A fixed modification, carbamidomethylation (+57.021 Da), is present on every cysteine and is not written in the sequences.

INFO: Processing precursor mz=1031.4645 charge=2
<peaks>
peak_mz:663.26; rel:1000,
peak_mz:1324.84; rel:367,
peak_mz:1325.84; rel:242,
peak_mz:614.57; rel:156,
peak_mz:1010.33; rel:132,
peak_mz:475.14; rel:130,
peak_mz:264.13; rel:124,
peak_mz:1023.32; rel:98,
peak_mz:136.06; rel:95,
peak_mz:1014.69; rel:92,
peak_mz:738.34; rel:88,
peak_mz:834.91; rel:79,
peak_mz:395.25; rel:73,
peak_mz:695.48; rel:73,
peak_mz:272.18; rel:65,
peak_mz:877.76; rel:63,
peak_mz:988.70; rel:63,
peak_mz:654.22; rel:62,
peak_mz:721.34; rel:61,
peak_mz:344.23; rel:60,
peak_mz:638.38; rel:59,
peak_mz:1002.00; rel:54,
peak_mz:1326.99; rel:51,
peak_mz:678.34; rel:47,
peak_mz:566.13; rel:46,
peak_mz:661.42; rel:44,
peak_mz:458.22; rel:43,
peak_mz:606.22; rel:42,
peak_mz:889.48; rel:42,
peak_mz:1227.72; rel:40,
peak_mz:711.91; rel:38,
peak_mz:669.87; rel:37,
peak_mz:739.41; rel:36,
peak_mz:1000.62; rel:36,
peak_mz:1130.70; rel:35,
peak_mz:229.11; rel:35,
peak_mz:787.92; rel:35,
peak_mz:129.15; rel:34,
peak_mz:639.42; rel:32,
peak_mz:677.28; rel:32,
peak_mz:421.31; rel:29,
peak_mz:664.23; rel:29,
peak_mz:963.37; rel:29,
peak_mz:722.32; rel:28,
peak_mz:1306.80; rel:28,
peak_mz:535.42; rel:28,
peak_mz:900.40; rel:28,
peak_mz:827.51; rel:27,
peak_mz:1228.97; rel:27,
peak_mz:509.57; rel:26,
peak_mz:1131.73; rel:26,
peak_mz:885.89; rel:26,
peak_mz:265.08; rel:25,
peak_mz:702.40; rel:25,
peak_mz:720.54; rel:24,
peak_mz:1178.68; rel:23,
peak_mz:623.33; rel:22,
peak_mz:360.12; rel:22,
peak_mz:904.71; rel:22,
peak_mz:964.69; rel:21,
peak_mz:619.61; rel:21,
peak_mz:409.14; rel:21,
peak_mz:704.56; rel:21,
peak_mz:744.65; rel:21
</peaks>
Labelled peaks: 677.28 (y6) | 1130.70 (y10) | 1227.72 (y11 +P) | 614.57 (y11 2+) | 1324.84 (y12 +P) | 663.26 (y12 2+) | 264.13 (b2 +[+43.0058]-GY) | 395.25 (b3 +M) | 623.33 (b5 +NN) | 738.34 (b6 +D) | 129.15 (y1-H2O) | 344.23 (y3-H2O) | 1306.80 (y12-H2O) | 606.22 (b5-NH3) | 721.34 (b6-NH3) | 1023.32 (prec-NH3 2+) | 136.06 (immonium Y) | 722.32 (b6-NH3 isotope) | 739.41 (b6 isotope) | 1131.73 (y10 isotope) | 1325.84 (y12 isotope)
Candidates, best first:
1. [+43.0058]-GYMNNDPPPELNDEASKK | moderate

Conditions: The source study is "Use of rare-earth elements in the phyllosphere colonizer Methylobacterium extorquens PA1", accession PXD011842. Sample from Methylorubrum extorquens PA1. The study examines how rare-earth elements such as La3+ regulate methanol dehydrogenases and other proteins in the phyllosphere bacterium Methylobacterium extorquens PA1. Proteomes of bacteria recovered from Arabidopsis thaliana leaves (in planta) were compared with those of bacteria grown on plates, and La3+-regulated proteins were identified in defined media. Experimental condition: strain: PA1; material: bacterial cells. Proteins were cut into peptides with trypsin. Instrument: Orbitrap Fusion, HCD. Fragments were measured at unit resolution, so match them within 0.5 m/z.